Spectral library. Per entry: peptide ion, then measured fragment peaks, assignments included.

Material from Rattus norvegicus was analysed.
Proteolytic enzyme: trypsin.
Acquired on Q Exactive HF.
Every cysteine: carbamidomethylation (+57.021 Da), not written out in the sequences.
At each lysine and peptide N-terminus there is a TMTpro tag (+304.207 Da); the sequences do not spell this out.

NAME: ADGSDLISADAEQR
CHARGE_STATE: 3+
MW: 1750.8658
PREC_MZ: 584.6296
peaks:
1. 110.071[0.09]
2. 136.076[0.04]
3. 159.076[0.03] <internal SA>
4. 175.119[0.08] <y1>
5. 201.123[0.02] <internal IS>
6. 230.170[0.03]
7. 274.104[0.02] <internal SAD>
8. 286.151[0.04] <y2-NH3>
9. 303.177[0.10] <y2>
10. 305.214[0.03] <intact tag>
11. 323.225[0.05]
12. 376.252[0.05] <b1>
13. 440.283[0.02]
14. 451.320[0.04]
15. 491.279[0.07] <b2>
16. 503.257[0.18] <y4>
17. 548.300[0.05] <b3>
18. 548.374[0.03]
19. 617.322[0.05] <b4-H2O>
20. 618.285[0.14] <y5>
21. 635.332[0.04] <b4>
22. 689.322[0.15] <y6>
23. 732.349[0.05] <b5-H2O>
24. 745.406[0.03]
25. 749.357[0.05]
26. 750.359[1.00] <b5>
27. 776.353[0.68] <y7>
28. 835.449[0.05] <a6>
29. 863.443[0.34] <b6>
30. 889.437[0.14] <y8>
31. 943.553[0.05]
32. 1375.713[0.03]
33. 1379.714[0.04]
34. 1526.814[0.06]
35. 1531.829[0.30]
36. 1557.818[0.03]
37. 1590.809[0.02]
38. 1594.822[0.05]
39. 1687.951[0.18]
40. 1750.945[0.04]
Probability correct: 99%

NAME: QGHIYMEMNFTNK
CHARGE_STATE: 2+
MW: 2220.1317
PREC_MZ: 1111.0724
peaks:
1. 138.055[0.22]
2. 204.087[0.13]
3. 230.170[0.22]
4. 305.214[0.15] <intact tag>
5. 388.288[0.09]
6. 433.273[0.11] <b1>
7. 434.257[0.11]
8. 451.320[0.39] <y1>
9. 550.388[0.09]
10. 565.363[0.11] <y2>
11. 599.359[0.13] <a3>
12. 627.353[0.39] <b3>
13. 651.335[0.15]
14. 652.439[0.08]
15. 666.411[0.11] <y3>
16. 670.337[0.24]
17. 712.443[0.09] <a4>
18. 740.438[0.24] <b4>
19. 769.404[0.14]
20. 781.479[0.08]
21. 903.502[0.16] <b5>
22. 927.520[0.09] <y5>
23. 1034.541[0.09] <b6>
24. 1058.562[0.10] <y6>
25. 1097.514[0.08]
26. 1163.585[0.18] <b7>
27. 1187.605[0.09] <y7>
28. 1317.641[0.10]
29. 1325.626[0.13]
30. 1408.667[0.10] <b9>
31. 1437.701[0.10]
32. 1480.707[0.19]
33. 1770.826[0.08] <b12>
34. 2061.009[0.09]
35. 2062.032[0.39]
36. 2066.027[0.15]
37. 2201.181[0.11]
38. 2203.115[0.14]
39. 2219.179[1.00]
40. 2220.136[0.48]
Probability correct: 99%